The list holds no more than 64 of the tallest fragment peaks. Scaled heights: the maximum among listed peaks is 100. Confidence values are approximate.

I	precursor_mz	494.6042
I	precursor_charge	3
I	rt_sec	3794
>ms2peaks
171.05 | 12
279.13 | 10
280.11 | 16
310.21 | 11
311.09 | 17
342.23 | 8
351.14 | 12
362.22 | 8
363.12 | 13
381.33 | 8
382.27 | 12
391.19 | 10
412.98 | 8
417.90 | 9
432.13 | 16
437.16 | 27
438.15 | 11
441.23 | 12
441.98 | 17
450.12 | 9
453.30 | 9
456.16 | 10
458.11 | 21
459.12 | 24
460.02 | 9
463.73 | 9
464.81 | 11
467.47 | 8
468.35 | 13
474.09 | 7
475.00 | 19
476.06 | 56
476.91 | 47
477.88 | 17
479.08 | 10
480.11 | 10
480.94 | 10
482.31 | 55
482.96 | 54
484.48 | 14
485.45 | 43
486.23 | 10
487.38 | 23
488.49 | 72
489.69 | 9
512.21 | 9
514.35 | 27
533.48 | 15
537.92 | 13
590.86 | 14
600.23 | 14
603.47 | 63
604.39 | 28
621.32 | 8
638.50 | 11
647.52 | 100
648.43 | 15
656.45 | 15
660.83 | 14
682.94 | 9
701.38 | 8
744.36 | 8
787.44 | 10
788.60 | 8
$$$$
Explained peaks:
600.23: y4
701.38: y5 +T
485.45: y8++ +PTA
656.45: y11++ +LDI
171.05: b2 +VA
512.21: b5 +LDI
391.19: b8++ +PTA
441.98: b9++ +T
342.23: y5-H2O++
647.52: y11-H2O++
381.33: b4-H2O
437.16: y3 or y7++
488.49: precursor-H2O+++
Proposed peptide: VALDIPTATYYVR
Posterior probability: 0.90
Other contenders: none
Modifications: none
Calculated monoisotopic mass: 1480.7926 Da
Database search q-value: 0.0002
Neutral mass: 1480.791 Da
Stretches of unproven order: V1-A2, L3-I5, P6-A8, Y10-R13

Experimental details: Proteins were cut into peptides with trypsin. Fragmentation technique: CID. Fragment m/z values are accurate only to about 0.5.